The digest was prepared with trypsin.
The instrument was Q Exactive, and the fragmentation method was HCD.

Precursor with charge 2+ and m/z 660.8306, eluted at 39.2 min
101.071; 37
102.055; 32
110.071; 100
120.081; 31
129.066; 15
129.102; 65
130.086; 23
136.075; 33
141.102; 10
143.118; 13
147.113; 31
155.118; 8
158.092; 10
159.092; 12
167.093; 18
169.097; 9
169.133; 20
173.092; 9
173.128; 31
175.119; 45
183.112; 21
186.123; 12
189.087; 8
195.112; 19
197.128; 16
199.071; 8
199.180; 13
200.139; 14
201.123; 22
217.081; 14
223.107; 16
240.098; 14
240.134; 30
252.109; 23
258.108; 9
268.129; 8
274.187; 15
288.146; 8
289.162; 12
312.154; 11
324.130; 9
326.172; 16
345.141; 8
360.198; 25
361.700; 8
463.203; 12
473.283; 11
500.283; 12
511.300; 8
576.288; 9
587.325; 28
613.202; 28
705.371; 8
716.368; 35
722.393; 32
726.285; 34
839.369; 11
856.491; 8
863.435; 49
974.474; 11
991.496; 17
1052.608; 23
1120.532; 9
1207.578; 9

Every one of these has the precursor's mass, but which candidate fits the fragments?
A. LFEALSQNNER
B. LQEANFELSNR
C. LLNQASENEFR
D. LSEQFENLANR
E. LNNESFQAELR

D. Per candidate, the matched b and y ions number 2 for A, 3 for B, 2 for C, 11 for D and 2 for E.

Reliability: 0.99
What each peak is:
immonium Q 101.071
immonium E 102.055
immonium F 120.081
y1-NH3 158.092
a2 173.128
y1 175.119
b2-H2O 183.112
b2 201.123
y2 289.162
b3-H2O 312.154
internal-SEQ 345.141
y3 360.198
y4 473.283
y5 587.325
y6 716.368
y7 863.435
y8-NH3 974.474
y8 991.496
y9 1120.532
y10 1207.578